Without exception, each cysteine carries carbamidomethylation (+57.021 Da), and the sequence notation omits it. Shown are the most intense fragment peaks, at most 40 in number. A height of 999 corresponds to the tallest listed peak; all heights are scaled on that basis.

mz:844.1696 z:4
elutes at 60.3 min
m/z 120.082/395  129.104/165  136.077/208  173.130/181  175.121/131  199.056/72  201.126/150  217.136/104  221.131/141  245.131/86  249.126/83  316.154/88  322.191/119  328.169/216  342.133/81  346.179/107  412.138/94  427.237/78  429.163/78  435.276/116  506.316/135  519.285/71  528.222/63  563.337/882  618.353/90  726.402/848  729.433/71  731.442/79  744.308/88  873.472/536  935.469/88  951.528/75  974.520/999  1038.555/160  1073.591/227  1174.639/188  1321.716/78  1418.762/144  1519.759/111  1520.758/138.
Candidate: [Carbamyl]-RLLMDLDINMRTVDCFYTVTFYGALFR
P(correct): 90%
Chemical formula: C152H233N39O42S3
From protein: Dual specificity mitogen-activated protein kinase kinase 3 (MAP2K3, P46734)
Taxon: Homo sapiens
Order not fixed by the main ion series: R1-Y17
Assigned peaks:
  175.121 y1
  322.191 y2
  435.276 y3
  506.316 y4
  563.337 y5
  726.402 y6
  873.472 y7
  974.520 y8
  1073.591 y9
  1174.639 y10
  328.169 b5-NH3²⁺
  173.130 int. TV-CO
  201.126 int. TV
  221.131 int. TF-CO
  249.126 int. TF
  316.154 int. TVD
  120.082 imm F
  136.077 imm Y

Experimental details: Organism of origin: Homo sapiens. Digest: trypsin. How were the ions fragmented? By HCD.